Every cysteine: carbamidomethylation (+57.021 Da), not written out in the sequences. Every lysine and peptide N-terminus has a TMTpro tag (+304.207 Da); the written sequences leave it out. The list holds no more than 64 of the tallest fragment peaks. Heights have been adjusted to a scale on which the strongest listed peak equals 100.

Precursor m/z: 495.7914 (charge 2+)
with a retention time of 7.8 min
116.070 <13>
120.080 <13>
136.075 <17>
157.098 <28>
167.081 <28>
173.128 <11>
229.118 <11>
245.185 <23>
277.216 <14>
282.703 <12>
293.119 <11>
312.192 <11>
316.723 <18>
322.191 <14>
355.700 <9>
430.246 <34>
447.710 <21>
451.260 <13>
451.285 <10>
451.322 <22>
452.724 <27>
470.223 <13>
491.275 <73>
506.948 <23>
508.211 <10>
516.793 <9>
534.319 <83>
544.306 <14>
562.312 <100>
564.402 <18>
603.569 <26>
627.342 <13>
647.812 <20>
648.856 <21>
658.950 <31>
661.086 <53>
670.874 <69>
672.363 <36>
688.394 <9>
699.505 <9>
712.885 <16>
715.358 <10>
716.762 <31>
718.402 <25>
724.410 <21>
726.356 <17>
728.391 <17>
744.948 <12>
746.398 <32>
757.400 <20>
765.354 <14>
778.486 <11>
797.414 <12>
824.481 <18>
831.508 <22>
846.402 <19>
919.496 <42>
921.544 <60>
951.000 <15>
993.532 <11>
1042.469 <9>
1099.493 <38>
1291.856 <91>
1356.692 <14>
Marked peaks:
mz,ion
245.19,y2 +LL
491.28,b2 +EG
562.31,b3 +A
746.40,b5 +PS
544.31,b3-H2O
728.39,b5-H2O
534.32,a3
718.40,a5
Rank 1: EGAPSLL
Reliability: 0.75
Measured neutral mass: 989.568 Da

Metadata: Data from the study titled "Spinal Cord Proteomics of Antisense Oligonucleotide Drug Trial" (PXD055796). The biological material was derived from Homo sapiens. Conditions of this sample: run type: fraction series; material: spinal cord tissue; extract: high-pH reversed-phase peptide fraction; fraction: 62. For digestion, trypsin was used. Spectra were recorded on Orbitrap Astral using HCD fragmentation.